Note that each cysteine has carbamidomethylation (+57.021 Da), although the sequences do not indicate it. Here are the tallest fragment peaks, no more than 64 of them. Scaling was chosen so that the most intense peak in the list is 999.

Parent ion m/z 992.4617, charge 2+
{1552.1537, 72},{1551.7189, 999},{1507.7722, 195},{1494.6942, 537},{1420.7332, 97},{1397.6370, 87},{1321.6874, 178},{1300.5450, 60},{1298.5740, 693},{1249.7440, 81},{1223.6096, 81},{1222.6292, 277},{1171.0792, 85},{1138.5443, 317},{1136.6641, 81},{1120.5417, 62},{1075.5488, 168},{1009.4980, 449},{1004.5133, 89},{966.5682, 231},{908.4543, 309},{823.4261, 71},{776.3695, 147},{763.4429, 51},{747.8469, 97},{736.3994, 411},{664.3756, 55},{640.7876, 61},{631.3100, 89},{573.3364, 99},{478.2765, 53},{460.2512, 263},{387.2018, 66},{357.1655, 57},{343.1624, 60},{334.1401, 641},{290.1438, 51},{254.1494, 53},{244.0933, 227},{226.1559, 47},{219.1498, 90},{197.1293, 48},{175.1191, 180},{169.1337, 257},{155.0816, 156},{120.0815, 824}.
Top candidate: ADFVGPVCETGDYLGLDR
Probability correct: 99%
Mods: only the fixed ones | Elemental formula: C86H130N22O30S | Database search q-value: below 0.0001 | From protein: Diaminopimelate decarboxylase (lysA, Q57AS1) | Residues: 339-356
Identified fragments:
120.0815: imm F
155.0816: internal-GP
169.1337: internal-PV-CO
175.1191: y1
197.1293: internal-PV
254.1494: internal-VGP
290.1438: y2
334.1401: b3
460.2512: y4
573.3364: y5
640.7876: y11-H2O(2+)
736.3994: y6
747.8469: y13(2+)
776.3695: y14(2+)
908.4543: y8
1009.4980: y9
1120.5417: y10-H2O
1138.5443: y10
1298.5740: y11
1397.6370: y12
1494.6942: y13
1551.7189: y14

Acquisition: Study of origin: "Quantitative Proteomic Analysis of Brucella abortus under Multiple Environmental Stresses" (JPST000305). Origin (species): Brucella abortus. Sample conditions: strain: 104-M; material: cells. The proteins underwent trypsin digestion. Acquisition instrument: Q Exactive.